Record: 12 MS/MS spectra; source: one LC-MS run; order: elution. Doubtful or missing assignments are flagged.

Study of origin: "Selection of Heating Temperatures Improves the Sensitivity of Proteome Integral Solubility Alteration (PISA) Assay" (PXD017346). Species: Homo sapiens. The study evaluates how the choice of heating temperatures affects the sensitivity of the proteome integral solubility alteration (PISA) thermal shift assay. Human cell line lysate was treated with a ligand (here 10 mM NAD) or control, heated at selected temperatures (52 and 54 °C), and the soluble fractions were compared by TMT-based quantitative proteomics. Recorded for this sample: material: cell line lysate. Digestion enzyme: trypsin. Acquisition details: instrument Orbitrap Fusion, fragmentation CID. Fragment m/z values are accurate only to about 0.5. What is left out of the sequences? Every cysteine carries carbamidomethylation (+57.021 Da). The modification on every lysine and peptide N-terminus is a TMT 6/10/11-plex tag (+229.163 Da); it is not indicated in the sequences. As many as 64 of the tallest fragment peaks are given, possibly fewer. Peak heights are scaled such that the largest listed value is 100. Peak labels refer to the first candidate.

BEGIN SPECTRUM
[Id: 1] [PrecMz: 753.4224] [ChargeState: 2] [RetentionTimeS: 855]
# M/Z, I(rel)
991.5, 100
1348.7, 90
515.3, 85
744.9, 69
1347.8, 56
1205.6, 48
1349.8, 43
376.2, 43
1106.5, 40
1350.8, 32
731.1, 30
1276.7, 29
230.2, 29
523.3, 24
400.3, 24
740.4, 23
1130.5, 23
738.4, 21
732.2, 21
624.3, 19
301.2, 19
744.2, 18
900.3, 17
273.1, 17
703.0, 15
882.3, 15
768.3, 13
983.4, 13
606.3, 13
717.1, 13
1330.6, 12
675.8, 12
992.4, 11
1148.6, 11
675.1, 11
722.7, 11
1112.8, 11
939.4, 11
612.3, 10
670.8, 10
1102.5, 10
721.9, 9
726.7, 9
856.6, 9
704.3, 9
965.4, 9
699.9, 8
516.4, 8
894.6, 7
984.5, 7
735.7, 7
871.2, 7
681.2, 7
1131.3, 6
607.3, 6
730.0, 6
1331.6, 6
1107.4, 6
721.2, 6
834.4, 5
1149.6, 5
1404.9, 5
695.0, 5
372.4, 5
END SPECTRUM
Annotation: 376.2 y1 +K; 523.3 y2 +F; 624.3 y3 +T; 738.4 y4 +N; 894.6 y6 +GV; 991.5 y7 +D[Dehydrated]; 1106.5 y8 +D; 1205.6 y9 +V; 301.2 b1 +A; 400.3 b2 +V; 515.3 b3 +D; 612.3 b4 +D[Dehydrated]; 768.3 b6 +GV; 983.4 b8 +NT; 1130.5 b9 +F; 606.3 y3-H2O; 965.4 b8-H2O; 273.1 a1; 372.4 a2; 740.4 a6; 744.2 precursor-H2O^2; 516.4 b3 M+1; 984.5 b8 M+1; 992.4 y7 M+1; 1107.4 y8 M+1
Top hit: AVDD[Dehydrated]GVNTFK (very likely, 90%)
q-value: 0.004; Protein: T-complex protein 1 subunit theta (CCT8, P50990)

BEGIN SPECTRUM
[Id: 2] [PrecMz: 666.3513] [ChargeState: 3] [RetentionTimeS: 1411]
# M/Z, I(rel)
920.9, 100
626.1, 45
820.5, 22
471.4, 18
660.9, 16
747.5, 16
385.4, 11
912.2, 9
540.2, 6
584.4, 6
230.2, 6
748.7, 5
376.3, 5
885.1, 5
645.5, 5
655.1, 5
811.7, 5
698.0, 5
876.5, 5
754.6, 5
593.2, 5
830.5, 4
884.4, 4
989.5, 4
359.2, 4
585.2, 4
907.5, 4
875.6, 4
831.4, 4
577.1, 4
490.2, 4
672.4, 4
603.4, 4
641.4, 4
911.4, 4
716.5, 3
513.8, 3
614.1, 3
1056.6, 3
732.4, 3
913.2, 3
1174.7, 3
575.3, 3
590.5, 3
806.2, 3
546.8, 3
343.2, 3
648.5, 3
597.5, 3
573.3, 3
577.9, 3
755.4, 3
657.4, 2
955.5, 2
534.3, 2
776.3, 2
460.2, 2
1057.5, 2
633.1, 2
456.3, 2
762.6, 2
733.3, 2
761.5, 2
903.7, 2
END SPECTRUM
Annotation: 376.3 y1 +K; 534.3 y3 +SA; 648.5 y4 +N; 747.5 y5 +V; 471.4 y7^2 +GD[Cation:Na]; 584.4 y9^2 +PE; 641.4 y10^2 +N; 698.0 y11^2 +L; 754.6 y12^2 +I; 603.4 b3 +EMI; 716.5 b4 +L; 830.5 b5 +N; 1056.6 b7 +PE; 626.1 b9^2 +GD[Cation:Na]; 732.4 b11^2 +VN; 1057.5 b7 M+1
Top hit: EMILNPEGDVNSAK + a sodium ion in place of a proton (+21.982 Da) (site open) (very likely, 90%)
Protein: RNA-binding protein 12 (RBM12, Q9NTZ6)

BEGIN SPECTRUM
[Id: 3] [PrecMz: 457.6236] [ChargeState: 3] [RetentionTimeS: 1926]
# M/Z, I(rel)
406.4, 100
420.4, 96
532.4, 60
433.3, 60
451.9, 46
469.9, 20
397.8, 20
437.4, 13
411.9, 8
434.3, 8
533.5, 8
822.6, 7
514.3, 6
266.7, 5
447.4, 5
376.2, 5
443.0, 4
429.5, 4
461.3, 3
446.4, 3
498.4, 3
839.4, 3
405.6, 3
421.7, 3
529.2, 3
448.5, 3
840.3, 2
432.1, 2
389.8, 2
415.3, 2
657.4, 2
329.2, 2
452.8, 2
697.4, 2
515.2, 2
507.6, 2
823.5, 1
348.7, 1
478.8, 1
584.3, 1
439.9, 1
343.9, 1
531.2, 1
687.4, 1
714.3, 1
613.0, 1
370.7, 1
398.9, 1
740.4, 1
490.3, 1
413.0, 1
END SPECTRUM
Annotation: 376.2 y1 +K; 433.3 y2 +G; 532.4 y3 +V; 266.7 y3^2; 421.7 y6^2 +QT[Dehydrated]V; 529.2 b2 +LW; 740.4 b4 +QT[Dehydrated]; 839.4 b5 +V; 420.4 b5^2; 469.9 b6^2 +V; 498.4 b7^2 +G; 415.3 y2-H2O; 514.3 y3-H2O; 451.9 precursor-H2O^3; 434.3 y2 M+1; 515.2 y3-H2O M+1; 533.5 y3 M+1
Top hit: LWQT[Dehydrated]VVGK (very likely, 90%)
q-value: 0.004; Protein: Serine-threonine kinase receptor-associated protein (STRAP, Q9Y3F4)

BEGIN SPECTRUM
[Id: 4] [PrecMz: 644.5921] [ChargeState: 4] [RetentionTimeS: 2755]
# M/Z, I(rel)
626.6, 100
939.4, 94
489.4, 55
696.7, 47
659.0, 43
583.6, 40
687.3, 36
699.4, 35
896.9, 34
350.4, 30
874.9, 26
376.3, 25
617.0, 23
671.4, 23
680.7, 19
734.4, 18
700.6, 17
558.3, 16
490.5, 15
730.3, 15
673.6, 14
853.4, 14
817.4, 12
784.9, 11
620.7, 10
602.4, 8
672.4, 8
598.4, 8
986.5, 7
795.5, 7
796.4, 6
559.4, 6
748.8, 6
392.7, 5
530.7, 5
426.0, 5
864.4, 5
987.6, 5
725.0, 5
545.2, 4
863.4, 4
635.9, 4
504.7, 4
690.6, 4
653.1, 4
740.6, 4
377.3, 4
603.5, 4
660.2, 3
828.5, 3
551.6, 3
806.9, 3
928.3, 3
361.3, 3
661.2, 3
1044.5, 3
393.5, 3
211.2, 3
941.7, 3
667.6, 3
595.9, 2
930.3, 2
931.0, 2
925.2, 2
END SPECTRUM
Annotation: 376.3 y1 +K; 489.4 y2 +L; 602.4 y3 +I; 699.4 y4 +P; 350.4 y4^2; 828.5 y5 +E; 680.7 y9^2; 730.3 y10^2 +V; 795.5 y11^2 +M; 896.9 y13^2 +SD; 558.3 b3 +NVD; 671.4 b4 +L; 986.5 b7 +LSD; 817.4 b12^2; 874.9 b13^2 +D; 939.4 b14^2 +E; 853.4 y12^2 or b6-H2O; 377.3 y1 M+1; 490.5 y2 M+1; 559.4 b3 M+1; 603.5 y3 M+1; 672.4 b4 M+1; 700.6 y4 M+1
Top hit: NVDLLSDMVQEHDEPILK and a sodium ion in place of a proton (+21.982 Da), position not fixed by the fragments (very likely, 90%)
Protein: Nucleosome assembly protein 1-like 1 (NAP1L1, P55209)

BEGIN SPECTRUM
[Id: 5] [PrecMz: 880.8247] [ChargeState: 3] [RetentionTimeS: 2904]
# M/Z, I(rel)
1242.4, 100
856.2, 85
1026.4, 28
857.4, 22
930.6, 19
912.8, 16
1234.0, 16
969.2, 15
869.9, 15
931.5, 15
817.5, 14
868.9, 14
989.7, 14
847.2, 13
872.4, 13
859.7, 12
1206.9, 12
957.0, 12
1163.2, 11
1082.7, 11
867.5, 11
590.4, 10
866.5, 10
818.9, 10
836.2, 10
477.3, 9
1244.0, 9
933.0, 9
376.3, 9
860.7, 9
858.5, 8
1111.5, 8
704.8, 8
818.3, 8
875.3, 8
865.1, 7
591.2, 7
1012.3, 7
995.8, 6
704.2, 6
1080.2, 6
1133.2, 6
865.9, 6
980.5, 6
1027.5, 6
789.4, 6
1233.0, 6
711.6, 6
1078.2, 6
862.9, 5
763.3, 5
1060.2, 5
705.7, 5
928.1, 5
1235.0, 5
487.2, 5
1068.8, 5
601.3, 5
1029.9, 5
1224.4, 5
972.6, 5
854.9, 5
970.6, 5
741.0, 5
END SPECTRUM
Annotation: 376.3 y1 +K; 477.3 y2 +T; 590.4 y3 +L; 817.5 y5 +LN; 930.6 y6 +I; 836.2 y13^2; 928.1 y15^2 +AI; 957.0 y16^2 +G; 487.2 b3 +SGL; 601.3 b4 +N; 970.6 b8; 856.2 b15^2; 912.8 b16^2 +I; 969.2 b17^2 +L; 1026.4 b18^2 +N; 1082.7 b19^2 +L; 1133.2 b20^2 +T
Top hit: SGLNQGAISTLQSSDILNLTK with a sodium ion in place of a proton (+21.982 Da) (unlocalised) (very likely, 90%)
Protein: E3 ubiquitin-protein ligase HECTD1 (HECTD1, Q9ULT8)

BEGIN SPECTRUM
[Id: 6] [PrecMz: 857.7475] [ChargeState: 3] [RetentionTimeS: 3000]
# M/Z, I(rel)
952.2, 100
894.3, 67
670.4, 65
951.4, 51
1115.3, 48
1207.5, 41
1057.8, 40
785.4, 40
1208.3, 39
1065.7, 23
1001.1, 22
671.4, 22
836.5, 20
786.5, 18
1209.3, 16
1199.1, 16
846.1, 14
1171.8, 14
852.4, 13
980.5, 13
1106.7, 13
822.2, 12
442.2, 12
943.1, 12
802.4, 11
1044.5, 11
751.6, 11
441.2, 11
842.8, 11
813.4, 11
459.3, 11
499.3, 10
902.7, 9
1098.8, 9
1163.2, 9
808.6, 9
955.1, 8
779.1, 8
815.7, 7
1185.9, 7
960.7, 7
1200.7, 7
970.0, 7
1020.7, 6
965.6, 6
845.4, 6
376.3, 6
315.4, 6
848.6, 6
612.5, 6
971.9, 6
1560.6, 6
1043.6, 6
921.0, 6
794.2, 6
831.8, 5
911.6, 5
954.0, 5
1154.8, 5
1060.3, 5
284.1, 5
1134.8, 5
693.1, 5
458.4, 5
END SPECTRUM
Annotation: 458.4 y3 +PWR; 670.4 y5 +VL; 785.4 y6 +D; 813.4 y14^2; 952.2 y16^2 +YN; 980.5 y17^2 +G; 1065.7 y19^2 +GI; 1115.3 y20^2 +V; 442.2 b2 +IV; 499.3 b3 +G; 612.5 b4 +I; 1134.8 b9; 894.3 b15^2; 951.4 b16^2 +D; 1001.1 b17^2 +V; 1057.8 b18^2 +L; 1199.1 b20^2 +PW; 441.2 y3-NH3; 693.1 b12-H2O^2; 315.4 a1; 671.4 y5 M+1; 786.5 y6 M+1
Top hit: IVGIGYNGMPNGCSDDVLPWR with a sodium ion in place of a proton (+21.982 Da); the site is not settled (very likely, 90%)
Protein: Deoxycytidylate deaminase (DCTD, P32321)

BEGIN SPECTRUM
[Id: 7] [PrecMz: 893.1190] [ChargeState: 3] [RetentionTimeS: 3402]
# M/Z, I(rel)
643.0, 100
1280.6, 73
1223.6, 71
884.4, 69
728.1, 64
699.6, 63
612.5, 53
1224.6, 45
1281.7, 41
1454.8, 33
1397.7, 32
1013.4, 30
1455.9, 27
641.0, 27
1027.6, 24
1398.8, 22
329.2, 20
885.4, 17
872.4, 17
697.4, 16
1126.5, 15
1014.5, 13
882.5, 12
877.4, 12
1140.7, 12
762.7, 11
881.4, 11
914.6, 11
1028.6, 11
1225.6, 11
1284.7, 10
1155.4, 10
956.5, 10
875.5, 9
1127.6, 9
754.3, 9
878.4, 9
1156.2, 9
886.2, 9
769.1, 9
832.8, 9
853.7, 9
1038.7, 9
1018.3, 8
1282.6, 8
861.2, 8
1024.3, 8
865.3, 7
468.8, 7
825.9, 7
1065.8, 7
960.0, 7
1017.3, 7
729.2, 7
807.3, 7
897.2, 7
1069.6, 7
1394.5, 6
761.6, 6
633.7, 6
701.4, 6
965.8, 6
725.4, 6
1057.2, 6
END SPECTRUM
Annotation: 884.4 y7; 1013.4 y8 +E; 1126.5 y9 +L; 1223.6 y10 +P; 612.5 y10^2; 1280.6 y11 +G; 641.0 y11^2; 697.4 y12^2 +L; 825.9 y14^2 +QE; 882.5 y15^2 +L; 329.2 b1 +V; 754.3 b5; 914.6 b6 +C; 1027.6 b7 +L; 1284.7 b9 +QE; 643.0 b9^2; 1397.7 b10 +L; 699.6 b10^2; 1454.8 b11 +G; 728.1 b11^2; 832.8 b13^2 +PL; 1140.7 b18^2; 885.4 y7 M+1; 1014.5 y8 M+1; 1028.6 b7 M+1; 1127.6 y9 M+1; 1224.6 y10 M+1; 1281.7 y11 M+1; 1398.8 b10 M+1; 1455.9 b11 M+1
Top hit: VPLNTCLQELGPLEPEEMIEH (near certain, 99%)
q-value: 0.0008; Protein: Sister chromatid cohesion protein DCC1 (DSCC1, Q9BVC3)

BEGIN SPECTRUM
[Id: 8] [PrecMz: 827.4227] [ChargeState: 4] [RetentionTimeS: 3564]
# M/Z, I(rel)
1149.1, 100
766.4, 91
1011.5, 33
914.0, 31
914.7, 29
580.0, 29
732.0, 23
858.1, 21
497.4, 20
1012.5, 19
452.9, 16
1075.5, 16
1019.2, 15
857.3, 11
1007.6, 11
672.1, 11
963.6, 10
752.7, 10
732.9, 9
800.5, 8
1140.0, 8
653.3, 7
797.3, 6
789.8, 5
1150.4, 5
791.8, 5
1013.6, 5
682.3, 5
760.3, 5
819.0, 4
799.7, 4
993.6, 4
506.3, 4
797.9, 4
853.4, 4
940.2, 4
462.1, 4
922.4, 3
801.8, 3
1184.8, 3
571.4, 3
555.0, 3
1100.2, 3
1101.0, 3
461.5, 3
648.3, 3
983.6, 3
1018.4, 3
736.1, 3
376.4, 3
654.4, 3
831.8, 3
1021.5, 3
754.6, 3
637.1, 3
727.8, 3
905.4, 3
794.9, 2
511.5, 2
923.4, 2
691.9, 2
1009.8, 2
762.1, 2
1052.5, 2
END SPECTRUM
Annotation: 682.3 y6; 1021.5 y9 +PEL; 580.0 y10^2 +H; 857.3 y15^2; 914.0 y16^2 +I; 963.6 y17^2 +V; 1100.2 y19^2 +WS; 1149.1 y20^2 +P; 766.4 y20^3; 506.3 b2 +EF; 653.3 b3 +F; 853.4 b5 +VT; 1011.5 b7 +SA; 1075.5 b17^2; 993.6 b7-H2O; 672.1 y12^2 or y18^3; 654.4 b3 M+1; 1012.5 b7 M+1
Top hit: EFFVTSAPWSVIDQQAIHPELN[Deamidated]GATYR (very likely, 85%)
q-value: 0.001; Protein: C-terminal-binding protein 2 (CTBP2, P56545)

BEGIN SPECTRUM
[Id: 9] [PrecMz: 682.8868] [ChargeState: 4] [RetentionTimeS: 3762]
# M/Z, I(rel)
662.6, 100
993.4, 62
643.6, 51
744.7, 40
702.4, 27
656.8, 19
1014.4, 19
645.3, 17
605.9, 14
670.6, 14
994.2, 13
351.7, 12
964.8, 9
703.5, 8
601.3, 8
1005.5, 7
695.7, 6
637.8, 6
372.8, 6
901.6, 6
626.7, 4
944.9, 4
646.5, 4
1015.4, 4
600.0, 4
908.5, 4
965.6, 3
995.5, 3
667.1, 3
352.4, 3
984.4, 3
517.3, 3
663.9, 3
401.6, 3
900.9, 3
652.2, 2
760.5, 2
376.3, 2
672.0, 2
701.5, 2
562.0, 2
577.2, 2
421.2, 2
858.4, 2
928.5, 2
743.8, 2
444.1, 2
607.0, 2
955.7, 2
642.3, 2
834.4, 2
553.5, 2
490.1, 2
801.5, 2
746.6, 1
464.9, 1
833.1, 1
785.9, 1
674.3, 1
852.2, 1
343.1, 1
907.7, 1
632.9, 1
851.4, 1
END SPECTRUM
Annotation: 376.3 y1 +K; 702.4 y5; 351.7 y5^2; 900.9 y16^2; 993.4 y18^2 +PS; 517.3 b3 +TSV; 645.3 b4 +Q; 744.7 b5 +V; 605.9 b10^2; 964.8 b17^2; 1014.4 b18^2 +V; 703.5 y5 M+1
Top hit: TSVQVPSPANGVIEALLVPDGGK with a sodium ion in place of a proton (+21.982 Da) (unlocalised) (toss-up, 40%)

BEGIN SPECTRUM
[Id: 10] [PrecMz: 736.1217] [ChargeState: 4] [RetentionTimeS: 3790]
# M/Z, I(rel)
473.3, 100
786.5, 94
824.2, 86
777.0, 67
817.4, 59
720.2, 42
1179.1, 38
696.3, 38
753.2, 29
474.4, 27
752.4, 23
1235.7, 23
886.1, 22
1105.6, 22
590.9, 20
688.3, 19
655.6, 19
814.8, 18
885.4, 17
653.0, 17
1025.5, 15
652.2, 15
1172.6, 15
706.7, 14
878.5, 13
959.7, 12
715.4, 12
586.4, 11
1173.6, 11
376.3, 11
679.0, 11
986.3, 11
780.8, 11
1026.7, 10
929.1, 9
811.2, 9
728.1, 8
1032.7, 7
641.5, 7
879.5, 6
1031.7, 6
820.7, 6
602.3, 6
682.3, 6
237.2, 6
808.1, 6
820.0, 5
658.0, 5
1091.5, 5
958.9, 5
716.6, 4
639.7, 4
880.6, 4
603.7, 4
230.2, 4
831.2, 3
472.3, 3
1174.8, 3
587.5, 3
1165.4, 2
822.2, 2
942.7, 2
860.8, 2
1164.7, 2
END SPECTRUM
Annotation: none
Top hit: no reliable match

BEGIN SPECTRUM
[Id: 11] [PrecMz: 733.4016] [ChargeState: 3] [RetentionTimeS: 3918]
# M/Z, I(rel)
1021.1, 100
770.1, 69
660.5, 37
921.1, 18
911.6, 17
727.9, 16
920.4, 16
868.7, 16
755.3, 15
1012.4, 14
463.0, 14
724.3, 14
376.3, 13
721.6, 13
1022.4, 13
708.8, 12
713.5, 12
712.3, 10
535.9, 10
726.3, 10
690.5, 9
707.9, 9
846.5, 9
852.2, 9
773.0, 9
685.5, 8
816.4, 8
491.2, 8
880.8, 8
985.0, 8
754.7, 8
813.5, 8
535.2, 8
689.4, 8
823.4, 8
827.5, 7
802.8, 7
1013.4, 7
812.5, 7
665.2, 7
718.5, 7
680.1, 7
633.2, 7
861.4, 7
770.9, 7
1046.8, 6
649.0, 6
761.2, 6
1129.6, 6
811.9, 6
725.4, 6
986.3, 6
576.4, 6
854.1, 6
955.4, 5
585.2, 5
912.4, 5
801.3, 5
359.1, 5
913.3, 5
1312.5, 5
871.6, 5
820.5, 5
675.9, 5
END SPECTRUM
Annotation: none
Top hit: unknown

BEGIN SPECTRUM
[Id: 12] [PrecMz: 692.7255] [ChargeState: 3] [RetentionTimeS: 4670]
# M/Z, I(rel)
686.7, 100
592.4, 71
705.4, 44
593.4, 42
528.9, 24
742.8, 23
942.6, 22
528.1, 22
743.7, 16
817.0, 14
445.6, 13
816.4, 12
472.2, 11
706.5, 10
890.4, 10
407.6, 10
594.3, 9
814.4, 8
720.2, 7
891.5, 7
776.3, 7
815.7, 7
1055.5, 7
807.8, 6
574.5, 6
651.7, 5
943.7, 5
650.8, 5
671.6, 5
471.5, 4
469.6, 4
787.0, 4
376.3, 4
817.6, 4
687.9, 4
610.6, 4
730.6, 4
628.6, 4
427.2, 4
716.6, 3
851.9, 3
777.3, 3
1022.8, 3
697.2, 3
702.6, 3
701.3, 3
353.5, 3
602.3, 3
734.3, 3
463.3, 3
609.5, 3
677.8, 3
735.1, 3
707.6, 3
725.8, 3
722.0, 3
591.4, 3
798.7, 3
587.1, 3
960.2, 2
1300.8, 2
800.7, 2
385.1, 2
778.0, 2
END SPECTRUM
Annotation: none
Top hit: not identified